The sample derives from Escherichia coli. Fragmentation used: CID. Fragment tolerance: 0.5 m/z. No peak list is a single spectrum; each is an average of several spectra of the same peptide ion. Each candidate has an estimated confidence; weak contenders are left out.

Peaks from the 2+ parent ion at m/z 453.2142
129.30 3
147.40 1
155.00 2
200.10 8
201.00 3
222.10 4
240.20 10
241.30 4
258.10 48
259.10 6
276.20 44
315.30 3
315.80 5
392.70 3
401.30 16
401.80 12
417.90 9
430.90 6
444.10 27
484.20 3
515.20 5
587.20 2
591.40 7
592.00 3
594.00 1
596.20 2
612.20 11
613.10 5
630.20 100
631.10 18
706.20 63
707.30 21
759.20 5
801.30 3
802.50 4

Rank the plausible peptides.
AKDEADEK
How sure: 99%
Close rivals: none in contention

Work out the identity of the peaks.
  276.20 y2 +EK
  706.20 y6
  417.90 y7^2 +K
  200.10 b2 +AK
  515.20 b5 +DEA
  630.20 b6 +D
  759.20 b7 +E
  612.20 b6-H2O
  258.10 b5^2 or y2-H2O
  631.10 b6 13C
  707.30 y6 13C